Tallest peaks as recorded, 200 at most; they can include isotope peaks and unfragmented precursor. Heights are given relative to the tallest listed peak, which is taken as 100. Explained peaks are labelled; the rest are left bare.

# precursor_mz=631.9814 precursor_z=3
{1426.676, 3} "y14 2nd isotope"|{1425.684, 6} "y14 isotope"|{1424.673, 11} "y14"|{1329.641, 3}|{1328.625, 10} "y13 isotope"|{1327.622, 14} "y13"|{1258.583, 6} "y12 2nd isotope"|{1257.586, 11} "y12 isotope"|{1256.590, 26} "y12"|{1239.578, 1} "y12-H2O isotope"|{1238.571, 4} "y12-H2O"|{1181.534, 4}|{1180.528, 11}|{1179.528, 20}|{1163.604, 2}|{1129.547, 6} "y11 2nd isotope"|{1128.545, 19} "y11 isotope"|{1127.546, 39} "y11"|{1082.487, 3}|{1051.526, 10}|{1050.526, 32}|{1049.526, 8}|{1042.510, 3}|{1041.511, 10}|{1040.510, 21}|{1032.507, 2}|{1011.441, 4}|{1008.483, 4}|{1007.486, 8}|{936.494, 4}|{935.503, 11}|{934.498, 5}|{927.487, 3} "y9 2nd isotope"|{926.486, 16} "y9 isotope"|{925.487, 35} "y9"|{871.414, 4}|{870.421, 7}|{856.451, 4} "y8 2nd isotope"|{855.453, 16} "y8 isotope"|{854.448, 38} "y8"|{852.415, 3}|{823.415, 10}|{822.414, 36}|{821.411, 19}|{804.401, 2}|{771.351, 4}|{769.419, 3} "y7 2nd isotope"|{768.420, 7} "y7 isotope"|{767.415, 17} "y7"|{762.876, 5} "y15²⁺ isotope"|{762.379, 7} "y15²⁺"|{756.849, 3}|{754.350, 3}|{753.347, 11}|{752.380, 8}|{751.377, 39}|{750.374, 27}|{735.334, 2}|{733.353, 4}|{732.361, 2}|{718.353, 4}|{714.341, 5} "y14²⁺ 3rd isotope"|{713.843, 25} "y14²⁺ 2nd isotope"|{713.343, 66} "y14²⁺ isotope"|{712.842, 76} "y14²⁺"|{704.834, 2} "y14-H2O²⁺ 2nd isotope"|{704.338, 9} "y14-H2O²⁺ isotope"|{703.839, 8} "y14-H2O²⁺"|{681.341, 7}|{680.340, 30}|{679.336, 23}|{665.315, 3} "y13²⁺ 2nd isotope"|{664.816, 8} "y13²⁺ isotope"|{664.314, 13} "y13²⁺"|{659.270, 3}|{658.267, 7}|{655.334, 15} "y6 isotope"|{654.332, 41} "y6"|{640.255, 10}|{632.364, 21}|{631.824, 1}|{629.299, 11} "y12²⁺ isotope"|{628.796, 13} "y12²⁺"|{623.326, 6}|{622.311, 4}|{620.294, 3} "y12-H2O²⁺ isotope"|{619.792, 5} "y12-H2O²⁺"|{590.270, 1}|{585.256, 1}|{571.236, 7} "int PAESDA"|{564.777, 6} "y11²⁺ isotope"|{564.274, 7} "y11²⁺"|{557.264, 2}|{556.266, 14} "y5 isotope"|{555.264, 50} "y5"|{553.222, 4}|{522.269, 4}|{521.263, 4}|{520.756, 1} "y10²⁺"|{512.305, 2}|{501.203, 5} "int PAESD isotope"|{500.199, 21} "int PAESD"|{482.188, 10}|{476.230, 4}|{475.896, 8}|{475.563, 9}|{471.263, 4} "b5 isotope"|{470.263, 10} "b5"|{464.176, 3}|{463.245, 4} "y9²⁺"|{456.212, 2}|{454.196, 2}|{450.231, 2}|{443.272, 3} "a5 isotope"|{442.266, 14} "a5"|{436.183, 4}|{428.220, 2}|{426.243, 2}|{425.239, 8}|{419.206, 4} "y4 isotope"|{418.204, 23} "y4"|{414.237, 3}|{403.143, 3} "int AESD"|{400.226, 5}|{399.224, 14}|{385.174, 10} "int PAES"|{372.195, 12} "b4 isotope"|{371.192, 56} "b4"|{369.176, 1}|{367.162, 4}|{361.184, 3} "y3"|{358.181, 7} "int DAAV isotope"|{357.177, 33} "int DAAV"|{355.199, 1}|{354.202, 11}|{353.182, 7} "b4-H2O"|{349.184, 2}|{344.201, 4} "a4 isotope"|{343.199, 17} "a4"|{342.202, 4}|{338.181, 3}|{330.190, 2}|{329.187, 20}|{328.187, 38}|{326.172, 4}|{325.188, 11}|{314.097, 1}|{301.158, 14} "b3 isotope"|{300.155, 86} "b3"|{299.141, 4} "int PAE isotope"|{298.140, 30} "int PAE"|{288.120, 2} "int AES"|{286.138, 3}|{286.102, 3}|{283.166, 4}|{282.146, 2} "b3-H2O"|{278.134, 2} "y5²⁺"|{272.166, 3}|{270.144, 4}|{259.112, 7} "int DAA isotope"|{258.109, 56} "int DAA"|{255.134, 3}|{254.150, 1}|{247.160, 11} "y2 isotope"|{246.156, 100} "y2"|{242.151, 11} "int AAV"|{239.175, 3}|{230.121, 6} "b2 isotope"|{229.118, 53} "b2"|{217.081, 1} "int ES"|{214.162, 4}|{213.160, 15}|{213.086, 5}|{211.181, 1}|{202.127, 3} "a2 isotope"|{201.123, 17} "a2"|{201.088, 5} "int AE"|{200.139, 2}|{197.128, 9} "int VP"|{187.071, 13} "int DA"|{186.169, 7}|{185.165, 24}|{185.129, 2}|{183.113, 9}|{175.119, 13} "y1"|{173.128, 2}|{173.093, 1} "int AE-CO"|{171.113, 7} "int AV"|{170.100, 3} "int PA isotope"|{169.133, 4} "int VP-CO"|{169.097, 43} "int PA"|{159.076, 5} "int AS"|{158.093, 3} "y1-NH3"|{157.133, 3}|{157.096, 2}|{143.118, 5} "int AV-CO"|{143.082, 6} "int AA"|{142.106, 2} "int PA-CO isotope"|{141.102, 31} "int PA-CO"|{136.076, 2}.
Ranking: {"LDAAVPAESDASIVHGDAR": "high, 99%"}
Modified residues: none
Formula: C79H128N24O30
Theoretical neutral mass: 1892.9228 Da
Error: -0.2 ppm
Explained intensity: 66%
Bond coverage: 17 of 18
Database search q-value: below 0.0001
Source protein: Acyl-CoA dehydrogenase (FRAAL4883, Q0RG65)
Protein positions: 220-238
Residues whose order the peaks leave open: L1-D2
Looks chimeric with: VLDLAAGTATSSR, 2+, precursor 631.34. Ions: 213.160 b2, 328.187 b3, 349.184 y3, 450.231 y4, 512.305 b5, 622.311 y6, 679.336 y7, 750.374 y8, 821.411 y9, 934.498 y10, 1049.526 y11

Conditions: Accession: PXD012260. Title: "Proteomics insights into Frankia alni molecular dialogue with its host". This one is from Frankia alni ACN14a. Sample conditions: strain: ACN14a. Digest: trypsin. MS instrument: Q Exactive.